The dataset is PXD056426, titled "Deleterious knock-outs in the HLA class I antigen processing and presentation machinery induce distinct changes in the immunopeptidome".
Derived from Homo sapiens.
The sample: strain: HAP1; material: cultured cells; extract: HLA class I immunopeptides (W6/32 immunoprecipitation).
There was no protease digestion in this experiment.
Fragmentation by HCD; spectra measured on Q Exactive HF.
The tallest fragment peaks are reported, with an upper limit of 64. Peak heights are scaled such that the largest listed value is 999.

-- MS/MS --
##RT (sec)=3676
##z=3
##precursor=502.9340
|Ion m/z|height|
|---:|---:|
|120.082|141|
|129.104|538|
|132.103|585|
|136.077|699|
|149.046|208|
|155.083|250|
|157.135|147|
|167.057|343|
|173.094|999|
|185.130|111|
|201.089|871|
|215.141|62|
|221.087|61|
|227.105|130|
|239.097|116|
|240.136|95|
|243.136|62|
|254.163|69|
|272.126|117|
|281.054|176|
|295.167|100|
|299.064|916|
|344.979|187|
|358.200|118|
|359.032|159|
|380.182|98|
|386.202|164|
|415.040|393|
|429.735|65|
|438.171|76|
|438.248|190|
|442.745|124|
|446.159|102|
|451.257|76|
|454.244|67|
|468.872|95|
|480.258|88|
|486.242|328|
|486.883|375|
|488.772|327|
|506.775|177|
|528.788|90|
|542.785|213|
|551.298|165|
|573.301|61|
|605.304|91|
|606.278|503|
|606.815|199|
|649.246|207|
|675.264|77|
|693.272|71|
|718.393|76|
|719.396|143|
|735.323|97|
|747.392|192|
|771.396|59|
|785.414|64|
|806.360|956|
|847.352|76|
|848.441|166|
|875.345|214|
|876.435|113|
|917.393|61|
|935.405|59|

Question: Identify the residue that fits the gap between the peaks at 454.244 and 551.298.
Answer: Delta = 97.054; match: proline (P) (residue mass 97.053).

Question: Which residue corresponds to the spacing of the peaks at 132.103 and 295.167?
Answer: The difference is 163.064, which corresponds to tyrosine (Y), residue mass 163.063.

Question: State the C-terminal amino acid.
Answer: Leucine or isoleucine, i.e. L/I.

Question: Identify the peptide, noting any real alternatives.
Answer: AEPRPPHGELQYL [0.99]

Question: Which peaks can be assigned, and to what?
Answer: y(1) (132.103) | imm(Y) (136.077) | a(2) (173.094) | b(2) (201.089) | y(2) (295.167) | b(4) (454.244) | internal-EPRP (480.258) | b(9)++ (486.242) | b(10)++ (542.785) | b(5) (551.298) | b(11)++ (606.815) | b(7) (785.414)

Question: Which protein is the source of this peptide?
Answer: Thymidylate synthase (TYMS, P04818), residues 22 to 34.

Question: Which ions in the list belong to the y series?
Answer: y1 and y2.